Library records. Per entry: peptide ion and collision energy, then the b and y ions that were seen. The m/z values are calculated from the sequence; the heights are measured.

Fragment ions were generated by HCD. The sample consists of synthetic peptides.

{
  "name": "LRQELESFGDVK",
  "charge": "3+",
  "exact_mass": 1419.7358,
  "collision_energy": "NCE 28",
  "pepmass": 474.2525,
  "Mz": [147.113,199.629,246.181,264.150,270.192,283.153,320.692,326.669,361.208,385.214,398.251,418.230,428.730,447.732,502.264,527.294,565.298,640.378,652.330,654.333,769.420,781.373,856.452,894.457,1175.569],
  "abundance": [9,1,40,16,6,6,10,5,3,5,8,42,3,1,1,100,30,53,85,6,22,33,8,2,1],
  "ion": ["y_1","b_3²⁺","y_2","b_4²⁺","b_2","y_5²⁺","b_5²⁺","y_6²⁺","y_3","b_6²⁺","b_3","y_4","b_7²⁺","y_8²⁺","b_8²⁺","b_4","y_5","b_5","y_6","y_11²⁺","b_6","y_7","b_7","y_8","b_10"]
}

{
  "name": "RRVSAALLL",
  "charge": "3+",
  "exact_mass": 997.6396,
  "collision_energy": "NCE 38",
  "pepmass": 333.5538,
  "Mz": [132.102,157.108,245.186,250.159,285.677,321.196,377.738,499.310,570.347,641.384,754.468],
  "abundance": [88,10,3,25,63,100,9,6,51,81,8],
  "ion": ["y_1","b_2²⁺","y_2","b_4²⁺","b_5²⁺","b_6²⁺","b_7²⁺","b_4","b_5","b_6","b_7"]
}

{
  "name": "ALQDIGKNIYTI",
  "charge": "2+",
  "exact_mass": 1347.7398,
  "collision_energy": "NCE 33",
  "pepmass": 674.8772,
  "Mz": [132.102,185.128,233.150,313.187,420.732,428.214,541.298,598.320,609.330,623.340,726.414,751.435,808.456,840.457,921.540,953.541,1036.567,1116.605,1164.626],
  "abundance": [27,32,100,15,5,46,17,6,3,4,14,9,27,46,11,45,14,11,3],
  "ion": ["y_1","b_2","y_2","b_3","b_8²⁺","b_4","b_5","b_6","b_11²⁺","y_5","b_7","y_6","y_7","b_8","y_8","b_9","y_9","b_10","y_10"]
}

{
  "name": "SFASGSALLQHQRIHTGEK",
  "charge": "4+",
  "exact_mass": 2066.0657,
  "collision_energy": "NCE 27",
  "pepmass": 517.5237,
  "Mz": [147.113,235.108,306.145,434.225,539.966,553.297,558.973,587.983,611.662,617.326,673.868,730.410,765.929,809.445,837.955,881.471],
  "abundance": [19,40,8,6,10,16,31,100,78,24,32,24,13,17,59,13],
  "ion": ["y_1","b_2","b_3","y_4","y_14³⁺","y_9²⁺","y_15³⁺","y_16³⁺","y_17³⁺","y_10²⁺","y_11²⁺","y_12²⁺","y_13²⁺","y_14²⁺","y_15²⁺","y_16²⁺"]
}

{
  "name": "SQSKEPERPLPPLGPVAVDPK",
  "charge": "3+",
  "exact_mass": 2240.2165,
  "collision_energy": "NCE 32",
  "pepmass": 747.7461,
  "Mz": [147.113,216.098,244.166,303.130,359.193,431.225,458.261,471.736,520.262,529.298,545.319,560.267,576.804,625.330,628.366,673.857,725.419,730.399,758.910,782.441,786.363,807.436,841.485,856.970,892.489,895.525,906.007,942.023,970.054,992.578,999.536,1013.570,1089.630,1152.601,1249.654,1299.767,1459.790,1516.812,1783.970],
  "abundance": [8,18,100,5,5,2,1,3,1,2,4,11,4,4,1,2,2,5,7,4,1,2,15,5,12,2,7,2,3,4,15,9,4,8,1,1,2,2,3],
  "ion": ["y_1","b_2","y_2","b_3","y_3","b_4","y_4","b_8²⁺","b_9²⁺","y_5","y_11²⁺","b_5","b_10²⁺","b_11²⁺","y_6","b_12²⁺","y_7","b_13²⁺","b_14²⁺","y_8","b_7","b_15²⁺","y_16²⁺","b_16²⁺","b_17²⁺","y_9","y_17²⁺","b_18²⁺","y_18²⁺","y_10","b_19²⁺","y_19²⁺","y_11","b_10","b_11","y_13","b_13","b_14","b_17"]
}

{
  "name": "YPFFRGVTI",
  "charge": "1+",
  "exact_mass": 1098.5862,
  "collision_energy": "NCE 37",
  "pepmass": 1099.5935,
  "Mz": [261.123,408.192,555.260,711.361,839.477,936.530,968.499],
  "abundance": [100,62,20,42,35,22,24],
  "ion": ["b_2","b_3","b_4","b_5","y_7","y_8","b_8"]
}

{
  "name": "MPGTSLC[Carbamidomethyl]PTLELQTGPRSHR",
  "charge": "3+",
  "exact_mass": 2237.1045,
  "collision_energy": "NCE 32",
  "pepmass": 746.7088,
  "Mz": [175.119,229.101,286.122,387.170,399.210,474.202,526.291,587.286,647.355,697.879,746.405,810.433,826.420,882.962,926.478,977.002,1005.513,1032.504,1054.039],
  "abundance": [10,2,2,3,1,1,4,1,1,3,100,1,28,12,19,6,25,1,12],
  "ion": ["y_1","b_2","b_3","b_4","y_3","b_5","y_9²⁺","b_6","y_11²⁺","y_12²⁺","y_13²⁺","y_7","y_14²⁺","y_15²⁺","y_16²⁺","y_17²⁺","y_18²⁺","b_19²⁺","y_19²⁺"]
}

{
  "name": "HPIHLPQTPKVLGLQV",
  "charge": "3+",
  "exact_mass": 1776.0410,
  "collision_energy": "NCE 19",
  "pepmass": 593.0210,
  "Mz": [118.086,235.119,243.135,246.145,299.677,348.203,359.229,412.232,416.250,427.279,462.756,485.262,575.330,590.358,598.346,624.864,646.900,681.406,709.917,766.459,820.498,823.457,830.488,853.551,924.505,954.598],
  "abundance": [19,3,1,22,2,3,1,10,1,3,16,4,1,27,25,5,2,8,7,100,13,2,72,10,5,4],
  "ion": ["y_1","b_2","b_4²⁺","y_2","b_5²⁺","b_3","y_3","b_7²⁺","y_4","y_8²⁺","b_8²⁺","b_4","b_10²⁺","y_11²⁺","b_5","b_11²⁺","y_12²⁺","b_12²⁺","b_13²⁺","b_14²⁺","y_15²⁺","b_7","b_15²⁺","y_8","b_8","y_9"]
}

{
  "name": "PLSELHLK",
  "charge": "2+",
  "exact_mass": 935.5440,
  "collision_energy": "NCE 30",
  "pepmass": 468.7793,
  "Mz": [147.113,211.144,260.197,298.176,339.184,363.711,395.727,397.256,420.253,427.219,510.340,540.303,639.382,677.362,726.414,790.446,839.499],
  "abundance": [9,23,9,4,13,1,1,13,2,4,12,5,6,10,100,3,47],
  "ion": ["y_1","b_2","y_2","b_3","b_6²⁺","y_6²⁺","b_7²⁺","y_3","y_7²⁺","b_4","y_4","b_5","y_5","b_6","y_6","b_7","y_7"]
}